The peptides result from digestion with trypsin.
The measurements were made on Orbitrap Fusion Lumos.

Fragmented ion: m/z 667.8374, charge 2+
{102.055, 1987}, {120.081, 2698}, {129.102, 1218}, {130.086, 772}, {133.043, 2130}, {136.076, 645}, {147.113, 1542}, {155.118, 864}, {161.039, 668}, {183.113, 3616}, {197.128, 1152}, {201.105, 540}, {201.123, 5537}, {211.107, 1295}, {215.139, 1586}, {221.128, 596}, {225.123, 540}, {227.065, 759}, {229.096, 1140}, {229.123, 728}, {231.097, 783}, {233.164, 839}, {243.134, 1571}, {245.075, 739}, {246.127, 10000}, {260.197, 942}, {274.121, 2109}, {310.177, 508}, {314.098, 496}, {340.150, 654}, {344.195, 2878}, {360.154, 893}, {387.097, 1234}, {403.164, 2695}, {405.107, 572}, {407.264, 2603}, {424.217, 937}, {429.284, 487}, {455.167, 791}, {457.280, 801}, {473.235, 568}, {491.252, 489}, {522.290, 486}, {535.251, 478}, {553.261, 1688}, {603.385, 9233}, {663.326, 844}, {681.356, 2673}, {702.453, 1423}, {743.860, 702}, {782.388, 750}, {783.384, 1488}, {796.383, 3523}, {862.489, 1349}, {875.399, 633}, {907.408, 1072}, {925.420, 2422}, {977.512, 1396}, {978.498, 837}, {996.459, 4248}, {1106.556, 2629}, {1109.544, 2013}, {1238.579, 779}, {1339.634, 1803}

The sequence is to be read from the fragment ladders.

Precursor at m/z 667.8374 and 2+, hence neutral mass 1333.660 Da.

y ladder from the C-terminus, baseline water + proton = 19.018:
y1 147.113: +128.095 = K
y2 260.197: +113.084 = L/I
y3 407.264: +147.067 = F
y5 603.385: +196.121 = a gap (could be P + V, in either order)
y6 702.453: +99.068 = V
y7 862.489: +160.036 = C(+57.02)
y8 977.512: +115.023 = D
y9 1106.556: +129.044 = E
The last y ion falls 228.11 short of MH+, which corresponds to a gap (could be D + L/I, or E + V, or M + P, in either order)

What the steps support is (228.11 Da)EDC[+57.0215]V(196.121 Da)FLK; they leave the rest open. Mass does not tell L from I, so L stands for either.

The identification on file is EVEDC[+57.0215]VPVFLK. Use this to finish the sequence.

EV accounts for the 228.11 gap (calc. 228.111).
PV accounts for the 196.121 gap (calc. 196.121).
The peptide's calculated mass is 1333.659 Da.

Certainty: confident, 99%
Peak labels: 102.055 [a1] | 120.081 [imm F] | 129.102 [y1-H2O] | 130.086 [y1-NH3] | 133.043 [imm C(cam)] | 147.113 [y1] | 201.123 [a2] | 211.107 [b2-H2O] | 260.197 [y2] | 340.150 [b3-H2O] | 344.195 [internal PVF] | 387.097 [internal EDC[+57.0215]-H2O] | 405.107 [internal EDC[+57.0215]] | 407.264 [y3] | 457.280 [internal PVFL] | 603.385 [y5] | 702.453 [y6] | 862.489 [y7] | 977.512 [y8] | 1106.556 [y9]